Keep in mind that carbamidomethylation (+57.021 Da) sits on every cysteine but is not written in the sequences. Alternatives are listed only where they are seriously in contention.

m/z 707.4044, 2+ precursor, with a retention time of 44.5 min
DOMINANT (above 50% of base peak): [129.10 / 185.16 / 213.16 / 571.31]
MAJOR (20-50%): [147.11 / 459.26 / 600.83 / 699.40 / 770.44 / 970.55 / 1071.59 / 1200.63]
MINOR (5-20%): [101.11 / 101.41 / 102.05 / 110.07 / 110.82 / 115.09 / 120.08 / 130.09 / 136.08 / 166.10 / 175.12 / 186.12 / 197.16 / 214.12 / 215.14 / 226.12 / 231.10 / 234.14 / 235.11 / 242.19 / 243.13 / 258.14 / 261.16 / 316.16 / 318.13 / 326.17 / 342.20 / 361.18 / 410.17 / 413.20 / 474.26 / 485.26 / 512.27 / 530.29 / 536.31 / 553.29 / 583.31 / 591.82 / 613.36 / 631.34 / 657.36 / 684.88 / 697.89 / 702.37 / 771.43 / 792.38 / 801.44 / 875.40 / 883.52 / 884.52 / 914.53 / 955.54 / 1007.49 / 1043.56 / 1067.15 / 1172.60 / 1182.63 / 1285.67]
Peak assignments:
a1 101.11
imm E 102.05
y1-H2O 129.10
y1-NH3 130.09
y1 147.11
y2 234.14
b2 242.19
y4 459.26
internal LEEL 485.26
y5 530.29
b5 613.36
y6 631.34
y7 702.37
y8 801.44
b8 884.52
y9 914.53
b9 955.54
y10 1043.56
y11 1172.60
Sequences that fit: {"KLEELVATAPQSK": "99%"}
Modifications: none | Formula: C62H108N16O21 | Share of listed intensity explained: 27% | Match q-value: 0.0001 | Organism: Marchantia polymorpha | Measured neutral mass: 1412.794 Da | Residues whose order the peaks leave open: K1-L2, P10-Q11
Looks chimeric with: VLETSLAKPPTEK/2 at m/z 706.90, with b2 213.16, b3 342.20, y5 571.31, y6 699.40, y7 770.44, y8 883.52, y9 970.55

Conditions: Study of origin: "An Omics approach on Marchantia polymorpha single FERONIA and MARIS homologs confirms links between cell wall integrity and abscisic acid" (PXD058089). The specimen is from Marchantia polymorpha. Experimental condition: run type: fraction series; material: thallus with rhizoids; pooled conditions: Tak-1, Tak-2, Mpfer-1, Mpmri-1; extract: strong cation exchange fractionation; fraction: SCX fraction 7. Enzymatic digestion was performed using trypsin. How were the spectra acquired? On Q Exactive Plus, using HCD.